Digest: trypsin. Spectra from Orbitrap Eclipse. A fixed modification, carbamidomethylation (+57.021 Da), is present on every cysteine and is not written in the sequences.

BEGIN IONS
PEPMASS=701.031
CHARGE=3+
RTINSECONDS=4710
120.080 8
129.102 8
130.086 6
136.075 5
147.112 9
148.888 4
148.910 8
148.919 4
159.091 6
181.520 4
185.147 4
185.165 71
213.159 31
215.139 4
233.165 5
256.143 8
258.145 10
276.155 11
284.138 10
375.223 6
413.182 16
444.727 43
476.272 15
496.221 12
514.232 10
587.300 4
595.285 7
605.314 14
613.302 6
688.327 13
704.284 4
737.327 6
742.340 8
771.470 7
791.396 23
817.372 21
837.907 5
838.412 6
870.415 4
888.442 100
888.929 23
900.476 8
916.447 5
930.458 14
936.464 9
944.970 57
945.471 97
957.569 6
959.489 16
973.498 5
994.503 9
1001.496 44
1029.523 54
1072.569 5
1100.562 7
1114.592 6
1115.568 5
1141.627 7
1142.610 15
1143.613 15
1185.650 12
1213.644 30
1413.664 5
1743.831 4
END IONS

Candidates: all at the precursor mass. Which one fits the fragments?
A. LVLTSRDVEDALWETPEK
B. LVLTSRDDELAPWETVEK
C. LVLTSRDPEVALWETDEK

Select B (LVLTSRDDELAPWETVEK). Matched b and y ions by option: 8 for A, 18 for B and 7 for C.

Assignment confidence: near certain
Matched peaks: 147.112 y1+, 276.155 y2+, 375.223 y3+, 476.272 y4+, 605.314 y5+, 791.396 y6+, 888.442 y7+, 444.727 y7++, 959.489 y8+, 1072.569 y9+, 837.907 y14++, 944.970 y16++, 994.503 y17++, 213.159 b2+, 900.476 b8+, 1029.523 b9+, 1142.610 b10+, 1213.644 b11+, 129.102 y1-H2O+, 130.086 y1-NH3+, 258.145 y2-H2O+, 587.300 y5-H2O+, 1413.664 y12-H2O+, 936.464 y16-NH3++, 185.165 a2+, 1185.650 a11+, 215.139 LT internal, 256.143 PW-CO internal, 284.138 PW internal, 413.182 PWE internal, 514.232 PWET internal, 613.302 PWETV internal, 742.340 PWETVE internal, 159.091 W immonium, 838.412 y14++ isotope, 945.471 y16++ isotope, 1143.613 b10+ isotope